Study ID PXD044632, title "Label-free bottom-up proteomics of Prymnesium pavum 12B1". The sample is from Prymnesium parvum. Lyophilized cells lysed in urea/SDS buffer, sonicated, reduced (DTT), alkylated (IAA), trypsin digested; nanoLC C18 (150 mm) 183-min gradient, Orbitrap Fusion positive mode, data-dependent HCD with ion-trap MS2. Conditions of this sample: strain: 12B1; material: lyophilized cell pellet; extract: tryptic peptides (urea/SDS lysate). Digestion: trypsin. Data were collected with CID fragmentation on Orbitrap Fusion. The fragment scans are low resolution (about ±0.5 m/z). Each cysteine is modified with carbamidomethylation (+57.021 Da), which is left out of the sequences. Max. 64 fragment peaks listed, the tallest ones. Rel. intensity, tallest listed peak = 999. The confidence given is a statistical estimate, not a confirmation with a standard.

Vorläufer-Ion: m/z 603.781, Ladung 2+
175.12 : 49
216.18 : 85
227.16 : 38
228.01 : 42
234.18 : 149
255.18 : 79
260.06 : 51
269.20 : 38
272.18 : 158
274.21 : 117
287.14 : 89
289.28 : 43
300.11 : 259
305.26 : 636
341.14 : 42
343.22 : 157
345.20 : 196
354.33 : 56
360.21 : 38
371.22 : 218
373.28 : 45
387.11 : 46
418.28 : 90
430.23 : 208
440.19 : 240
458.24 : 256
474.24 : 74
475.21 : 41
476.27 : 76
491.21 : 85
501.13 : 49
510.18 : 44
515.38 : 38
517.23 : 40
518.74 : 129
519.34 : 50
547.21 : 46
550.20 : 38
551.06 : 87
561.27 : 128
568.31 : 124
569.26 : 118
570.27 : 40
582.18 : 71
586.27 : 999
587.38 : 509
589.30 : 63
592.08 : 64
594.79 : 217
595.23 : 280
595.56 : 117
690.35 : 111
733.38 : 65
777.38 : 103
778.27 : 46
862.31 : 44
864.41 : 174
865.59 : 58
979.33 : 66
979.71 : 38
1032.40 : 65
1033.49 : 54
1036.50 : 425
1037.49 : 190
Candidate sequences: {"AVGDSSTDEAVR": "99%"}
Chemical formula: C47H79N15O22 | Theoretical neutral mass: 1205.5524 Da | Intensity explained: 33% | Source protein: Cytochrome b561 domain-containing protein (AB1Y20_022210, A0AB34JHQ5) | Protein positions: 216-227 | Species: Prymnesium parvum | Observed mass: 1205.547 Da | Residues the ladder does not order: none
Ions assigned: 175.12 is y(1)+, 274.21 is y(2)+, 345.20 is y(3)+, 474.24 is y(4)+, 589.30 is y(5)+, 690.35 is y(6)+, 777.38 is y(7)+, 864.41 is y(8)+, 1036.50 is y(10)+, 518.74 is y(10)++, 568.31 is y(11)++, 228.01 is b(3)+, 343.22 is b(4)+, 430.23 is b(5)+, 517.23 is b(6)+, 733.38 is b(8)+, 862.31 is b(9)+, 1032.40 is b(11)+, 594.79 is p-H2O++, 778.27 is y(7)+ isotope, 865.59 is y(8)+ isotope, 1033.49 is b(11)+ isotope, 1037.49 is y(10)+ isotope